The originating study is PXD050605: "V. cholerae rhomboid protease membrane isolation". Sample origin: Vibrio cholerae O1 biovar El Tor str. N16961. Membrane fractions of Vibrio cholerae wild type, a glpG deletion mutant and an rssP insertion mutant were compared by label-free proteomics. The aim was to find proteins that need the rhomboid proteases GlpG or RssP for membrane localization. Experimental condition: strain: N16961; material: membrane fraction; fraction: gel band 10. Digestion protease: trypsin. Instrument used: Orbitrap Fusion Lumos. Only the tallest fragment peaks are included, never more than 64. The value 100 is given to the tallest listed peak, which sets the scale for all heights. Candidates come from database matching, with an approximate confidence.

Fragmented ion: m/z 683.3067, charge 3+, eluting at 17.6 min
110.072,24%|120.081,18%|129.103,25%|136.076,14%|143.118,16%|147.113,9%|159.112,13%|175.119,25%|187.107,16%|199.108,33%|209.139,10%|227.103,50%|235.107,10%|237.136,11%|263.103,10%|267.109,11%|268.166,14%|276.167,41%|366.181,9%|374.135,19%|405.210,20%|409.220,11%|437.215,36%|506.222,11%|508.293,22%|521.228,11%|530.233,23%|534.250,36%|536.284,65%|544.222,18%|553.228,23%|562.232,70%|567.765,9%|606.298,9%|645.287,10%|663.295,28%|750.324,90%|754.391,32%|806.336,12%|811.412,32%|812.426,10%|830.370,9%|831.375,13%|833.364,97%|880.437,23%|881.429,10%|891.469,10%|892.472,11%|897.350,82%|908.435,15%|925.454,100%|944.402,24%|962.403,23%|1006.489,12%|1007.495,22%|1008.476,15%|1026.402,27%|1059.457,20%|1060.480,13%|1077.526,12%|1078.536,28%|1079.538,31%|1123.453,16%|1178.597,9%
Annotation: y1 +R at 175.119; y2 +T at 276.167; y3 +E at 405.210; y4 +E at 534.250; y5 +E at 663.295; y6 +S at 750.324; y8 +EM(+15.99) at 1026.402; y9 +P at 1123.453; y9 2+ at 562.232; b4 at 437.215; b5 +V at 536.284; b7 +FA at 754.391; b8 +G at 811.412; b9 +N at 925.454; y5-H2O at 645.287; y7-CH4SO at 833.364; y8-CH4SO at 962.403; y9-CH4SO at 1059.457; y9-CH4SO 2+ at 530.233; y9-H2O 2+ at 553.228; b9-NH3 at 908.435; b11-NH3 2+ at 567.765; a2 at 143.118; a4 at 409.220; internal PE-CO at 199.108; internal HV-CO at 209.139; internal PE at 227.103; internal HV at 237.136; internal EH at 267.109; internal EHV at 366.181; internal PEM(+15.99) at 374.135; imm(H) at 110.072; imm(F) at 120.081
Sequence: GIEHVFAGNPEM(+15.99)SEEETR - 0.99
Mods: oxidation on M12; Formula: C85H130N24O33S; Calculated mass: 2046.8953 Da; Matched intensity: 66%; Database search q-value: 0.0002; Protein's organism: Vibrio cholerae